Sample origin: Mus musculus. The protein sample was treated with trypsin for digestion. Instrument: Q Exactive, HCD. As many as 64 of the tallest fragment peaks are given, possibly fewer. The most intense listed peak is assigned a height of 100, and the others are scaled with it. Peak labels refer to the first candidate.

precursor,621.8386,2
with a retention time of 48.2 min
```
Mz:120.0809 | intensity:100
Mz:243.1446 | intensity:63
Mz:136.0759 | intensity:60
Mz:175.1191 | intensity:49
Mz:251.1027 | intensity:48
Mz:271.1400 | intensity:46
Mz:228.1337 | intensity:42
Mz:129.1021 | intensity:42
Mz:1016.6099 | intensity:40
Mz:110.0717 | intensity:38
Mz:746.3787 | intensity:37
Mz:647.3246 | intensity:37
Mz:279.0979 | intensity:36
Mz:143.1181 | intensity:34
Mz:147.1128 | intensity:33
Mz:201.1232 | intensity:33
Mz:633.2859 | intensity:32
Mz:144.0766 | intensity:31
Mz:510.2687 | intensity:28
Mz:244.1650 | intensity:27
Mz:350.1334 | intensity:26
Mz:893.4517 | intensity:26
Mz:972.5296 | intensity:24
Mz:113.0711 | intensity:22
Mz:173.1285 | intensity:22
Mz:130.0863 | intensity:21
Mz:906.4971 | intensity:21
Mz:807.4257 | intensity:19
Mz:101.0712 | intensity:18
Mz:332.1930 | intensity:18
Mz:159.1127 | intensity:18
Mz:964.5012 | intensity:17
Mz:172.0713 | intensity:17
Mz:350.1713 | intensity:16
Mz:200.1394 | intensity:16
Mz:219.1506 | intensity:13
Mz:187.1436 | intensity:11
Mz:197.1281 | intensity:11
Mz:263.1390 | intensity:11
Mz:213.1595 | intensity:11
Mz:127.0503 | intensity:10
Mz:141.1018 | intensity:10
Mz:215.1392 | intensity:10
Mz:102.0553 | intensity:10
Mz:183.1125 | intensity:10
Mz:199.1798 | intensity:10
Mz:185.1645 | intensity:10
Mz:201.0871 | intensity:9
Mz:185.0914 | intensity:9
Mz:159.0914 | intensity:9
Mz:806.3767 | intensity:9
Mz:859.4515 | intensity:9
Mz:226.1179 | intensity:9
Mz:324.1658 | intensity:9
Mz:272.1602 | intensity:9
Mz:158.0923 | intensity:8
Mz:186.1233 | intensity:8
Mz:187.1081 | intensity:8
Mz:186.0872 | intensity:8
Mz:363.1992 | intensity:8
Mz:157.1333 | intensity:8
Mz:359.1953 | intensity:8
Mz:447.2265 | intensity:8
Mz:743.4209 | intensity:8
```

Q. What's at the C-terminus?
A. K, lysine.

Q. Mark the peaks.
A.
- 147.1128: y1 +K
- 332.1930: y4 +GAG
- 447.2265: y5 +D
- 633.2859: y7 +GE
- 746.3787: y8 +L
- 859.4515: y9 +L
- 972.5296: y10 +L
- 172.0713: b1 +[Carbamidomethyl]-N
- 271.1400: b2 +V
- 129.1021: y1-H2O
- 130.0863: y1-NH3
- 186.1233: y2-H2O
- 187.1081: y2-NH3
- 144.0766: a1
- 243.1446: a2
- 186.0872: int. GAG
- 102.0553: Imm-E

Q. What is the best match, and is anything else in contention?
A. [Carbamidomethyl]-NVLLLGEDGAGK (confidence 90%)

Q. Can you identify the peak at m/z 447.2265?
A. That peak, m/z 447.2265, is y5: the last 5 residues (DGAGK), charge 1+.

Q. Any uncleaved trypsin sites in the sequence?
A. The peptide contains none.